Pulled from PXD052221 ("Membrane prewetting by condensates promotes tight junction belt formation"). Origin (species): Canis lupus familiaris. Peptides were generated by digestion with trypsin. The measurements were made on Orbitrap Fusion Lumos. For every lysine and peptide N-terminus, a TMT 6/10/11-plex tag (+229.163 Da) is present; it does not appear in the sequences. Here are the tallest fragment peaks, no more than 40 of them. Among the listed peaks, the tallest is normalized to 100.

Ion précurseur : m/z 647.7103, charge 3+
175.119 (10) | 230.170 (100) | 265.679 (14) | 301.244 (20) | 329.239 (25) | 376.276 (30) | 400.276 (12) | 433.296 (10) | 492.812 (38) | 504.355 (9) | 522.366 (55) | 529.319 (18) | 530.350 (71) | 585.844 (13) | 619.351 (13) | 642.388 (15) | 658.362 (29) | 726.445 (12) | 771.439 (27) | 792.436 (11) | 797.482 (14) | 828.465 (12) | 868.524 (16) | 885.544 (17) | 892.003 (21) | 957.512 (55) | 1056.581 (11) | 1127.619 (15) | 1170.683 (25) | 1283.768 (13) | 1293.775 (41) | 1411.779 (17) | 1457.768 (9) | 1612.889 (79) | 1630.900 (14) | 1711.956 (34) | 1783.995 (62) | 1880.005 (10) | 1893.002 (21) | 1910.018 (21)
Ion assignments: 376.276 is y1 +K | 433.296 is y2 +G | 530.350 is y3 +P | 265.679 is y3++ | 885.544 is y7 | 492.812 is y8++ +V | 1170.683 is y10 +GE | 585.844 is y10++ | 1283.768 is y11 +L | 642.388 is y11++ | 1612.889 is y14 +AEE | 329.239 is b1 +V | 400.276 is b2 +A | 529.319 is b3 +E | 658.362 is b4 +E | 771.439 is b5 +L | 828.465 is b6 +G | 957.512 is b7 +E | 1056.581 is b8 +V | 1127.619 is b9 +A | 1411.779 is b12 +AGR | 726.445 is y5-NH3 | 797.482 is y6-NH3 | 868.524 is y7-NH3 | 301.244 is a1 | 230.170 is intact tag
Likeliest peptide: VAEELGEVAAGRPGK (confidence 99%)
Chemical formula: C79[13C]8H147N21[15N]2O26
Calculated monoisotopic mass: 1940.1097 Da
Explained intensity: 68%
Precursor neutral mass: 1940.109 Da